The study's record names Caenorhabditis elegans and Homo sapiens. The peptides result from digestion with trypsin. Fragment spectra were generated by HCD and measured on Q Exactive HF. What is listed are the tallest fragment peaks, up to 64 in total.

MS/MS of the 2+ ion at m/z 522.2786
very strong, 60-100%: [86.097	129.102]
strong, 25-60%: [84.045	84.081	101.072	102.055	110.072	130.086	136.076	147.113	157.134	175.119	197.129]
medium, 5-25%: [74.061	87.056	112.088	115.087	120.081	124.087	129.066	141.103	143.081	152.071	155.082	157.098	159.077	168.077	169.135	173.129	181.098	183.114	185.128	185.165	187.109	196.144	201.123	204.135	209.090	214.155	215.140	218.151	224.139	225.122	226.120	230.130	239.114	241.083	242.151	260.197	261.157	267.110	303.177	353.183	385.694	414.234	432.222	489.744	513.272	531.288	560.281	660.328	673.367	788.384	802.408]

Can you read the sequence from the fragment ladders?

Precursor m/z 522.2786 at 2+ works out to 1042.543 Da neutral mass.

y series, read from the C-terminus, starting from water plus a proton (19.018):
y1 175.119: +156.101 = R
y2 303.177: +128.058 = Q
y3 432.222: +129.045 = E
y4 560.281: +128.059 = Q
y5 673.367: +113.086 = L/I
y6 802.408: +129.041 = E
MH+ - last y ion: 241.14 = maybe L/I + Q; order not shown

Result: [241.14]ELQEQR, incomplete where a mass is shown. Mass does not tell L from I, so L stands for either.

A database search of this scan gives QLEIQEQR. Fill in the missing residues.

QL weighs 241.143, for the gap of 241.14.
The peptide's calculated mass is 1042.541 Da.

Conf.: 0.99
Peaks accounted for:
y1: 175.119
y2: 303.177
y3: 432.222
y4: 560.281
y5: 673.367
y6: 802.408
b2: 242.151
b2-18: 224.139
b2-17: 225.122
b3-18: 353.183
a1: 101.072
a2: 214.155
parent-18(2+): 513.272
immonium E-18: 84.045
immonium L/I: 86.097
immonium E: 102.055
immonium R-17: 112.088